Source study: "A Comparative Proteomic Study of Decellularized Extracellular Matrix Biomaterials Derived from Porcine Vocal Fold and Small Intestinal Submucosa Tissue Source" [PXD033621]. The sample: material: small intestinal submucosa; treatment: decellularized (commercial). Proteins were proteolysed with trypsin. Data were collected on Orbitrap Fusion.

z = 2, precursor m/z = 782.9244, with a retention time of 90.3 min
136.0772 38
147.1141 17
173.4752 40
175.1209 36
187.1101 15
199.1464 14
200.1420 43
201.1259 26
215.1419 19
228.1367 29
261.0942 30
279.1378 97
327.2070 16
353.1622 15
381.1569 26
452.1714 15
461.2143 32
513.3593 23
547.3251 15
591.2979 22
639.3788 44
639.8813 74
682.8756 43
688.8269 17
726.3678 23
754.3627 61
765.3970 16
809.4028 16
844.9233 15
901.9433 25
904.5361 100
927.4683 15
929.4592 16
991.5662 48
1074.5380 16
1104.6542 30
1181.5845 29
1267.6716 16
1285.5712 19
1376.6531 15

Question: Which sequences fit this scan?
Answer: ISPM(diox)LSPFISSVVR (90%)

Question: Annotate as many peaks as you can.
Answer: 175.1209 (y1), 547.3251 (y5), 904.5361 (y8), 991.5662 (y9), 1104.6542 (y10), 1267.6716 (y11), 682.8756 (y12++), 201.1259 (b2), 461.2143 (b4)

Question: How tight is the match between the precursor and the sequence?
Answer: The calculated m/z equals 782.9238; accordingly, the error equals +0.8 ppm.

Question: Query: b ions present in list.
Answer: b2 and b4.

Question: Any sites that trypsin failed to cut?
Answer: Missed sites: 0.